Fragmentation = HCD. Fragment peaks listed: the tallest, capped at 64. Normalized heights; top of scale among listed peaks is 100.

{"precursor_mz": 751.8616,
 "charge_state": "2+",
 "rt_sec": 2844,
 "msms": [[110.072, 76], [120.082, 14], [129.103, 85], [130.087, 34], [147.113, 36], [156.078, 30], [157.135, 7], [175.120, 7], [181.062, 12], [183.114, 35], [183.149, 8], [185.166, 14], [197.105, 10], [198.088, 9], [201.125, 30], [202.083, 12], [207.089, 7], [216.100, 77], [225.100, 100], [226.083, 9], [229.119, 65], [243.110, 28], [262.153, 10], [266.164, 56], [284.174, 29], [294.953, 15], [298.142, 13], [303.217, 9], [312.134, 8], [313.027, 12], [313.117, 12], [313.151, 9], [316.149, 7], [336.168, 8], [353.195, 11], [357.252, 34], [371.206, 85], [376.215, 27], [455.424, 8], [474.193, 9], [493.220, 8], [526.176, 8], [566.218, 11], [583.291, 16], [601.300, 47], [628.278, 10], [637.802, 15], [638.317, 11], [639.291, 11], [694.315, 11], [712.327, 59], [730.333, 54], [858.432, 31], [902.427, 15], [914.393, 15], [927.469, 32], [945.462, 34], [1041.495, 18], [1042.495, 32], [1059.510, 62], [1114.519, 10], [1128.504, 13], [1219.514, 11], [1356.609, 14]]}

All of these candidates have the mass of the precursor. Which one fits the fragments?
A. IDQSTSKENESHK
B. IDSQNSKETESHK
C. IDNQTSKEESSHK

Answer: B, IDSQNSKETESHK. How many b and y ions match? 7 for A, 13 for B and 6 for C.

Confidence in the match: near certain, 99%
Identified fragments: {"y1": 147.113, "y2": 284.174, "y3": 371.206, "y5": 601.300, "y6": 730.333, "y7": 858.432, "y8": 945.462, "y9": 1059.510, "y11^2+": 637.802, "b2": 229.119, "b3": 316.149, "b8": 902.427, "b12": 1356.609, "y1-H2O": 129.103, "y1-NH3": 130.087, "y2-H2O": 266.164, "y3-H2O": 353.195, "y5-H2O": 583.291, "y6-H2O": 712.327, "y8-H2O": 927.469, "y9-H2O": 1041.495, "y9-NH3": 1042.495, "b3-H2O": 298.142, "b10-H2O": 1114.519, "a2": 201.125, "internal-SH-CO": 197.105, "internal-SQ-H2O": 198.088, "internal-NS": 202.083, "internal-SH-H2O": 207.089, "internal-SQ": 216.100, "internal-SH": 225.100, "internal-QN": 243.110, "imm. H": 110.072}